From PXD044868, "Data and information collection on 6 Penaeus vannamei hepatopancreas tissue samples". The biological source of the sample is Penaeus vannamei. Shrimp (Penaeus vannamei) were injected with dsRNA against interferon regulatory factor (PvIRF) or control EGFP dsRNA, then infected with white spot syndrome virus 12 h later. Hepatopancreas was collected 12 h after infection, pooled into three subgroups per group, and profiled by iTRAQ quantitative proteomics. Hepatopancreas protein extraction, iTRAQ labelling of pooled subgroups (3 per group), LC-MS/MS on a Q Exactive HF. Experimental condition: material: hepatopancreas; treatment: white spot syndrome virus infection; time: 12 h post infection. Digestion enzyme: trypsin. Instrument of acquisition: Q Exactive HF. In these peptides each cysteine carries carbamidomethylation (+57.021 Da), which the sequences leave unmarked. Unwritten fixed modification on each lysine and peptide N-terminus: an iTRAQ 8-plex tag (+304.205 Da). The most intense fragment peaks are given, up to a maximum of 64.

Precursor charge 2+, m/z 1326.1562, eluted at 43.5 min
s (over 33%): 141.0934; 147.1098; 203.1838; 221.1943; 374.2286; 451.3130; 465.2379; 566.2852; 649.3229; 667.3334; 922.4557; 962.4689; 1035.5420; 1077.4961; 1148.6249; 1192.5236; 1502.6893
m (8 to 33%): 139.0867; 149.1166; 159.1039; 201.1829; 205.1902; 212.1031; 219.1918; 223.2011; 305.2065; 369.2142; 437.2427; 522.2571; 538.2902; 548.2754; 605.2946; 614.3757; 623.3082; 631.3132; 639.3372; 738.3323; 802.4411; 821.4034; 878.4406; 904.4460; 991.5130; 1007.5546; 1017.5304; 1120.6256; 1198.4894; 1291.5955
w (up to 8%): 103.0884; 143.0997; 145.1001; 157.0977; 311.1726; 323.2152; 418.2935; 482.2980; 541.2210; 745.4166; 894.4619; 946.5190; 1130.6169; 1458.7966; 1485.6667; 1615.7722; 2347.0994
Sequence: CTTPGTLIPNVN(deam)DCGMYK selected as M+1 (0.90)
Explained intensity: 62%
Bonds covered: 15 of 17
Observed mass: 2650.298 Da (M+1 peak)
Order not fixed by the main ion series: P4-G5, P9-N10
Fragment ions: internal PN at 212.10, internal PNV at 311.17, internal PGTL at 369.21, a1 at 437.24, y1 at 451.31, b1 at 465.24, internal PGTLI at 482.30, a2 at 538.29, internal PNVN(deam)D at 541.22, b2-H2O at 548.28, b2 at 566.29, y2 at 614.38, a3 at 639.34, b3-H2O at 649.32, b3 at 667.33, y3 at 745.42, y4 at 802.44, b5 at 821.40, a6 at 894.46, b6-H2O at 904.45, b6 at 922.46, y5 at 962.47, b7-H2O at 1017.53, b7 at 1035.54, y6 at 1077.50, a8 at 1120.63, b8-H2O at 1130.62, b8 at 1148.62, y7 at 1192.52, y8 at 1291.60, b11 at 1458.80, y10-NH3 at 1485.67, y10 at 1502.69, y11 at 1615.77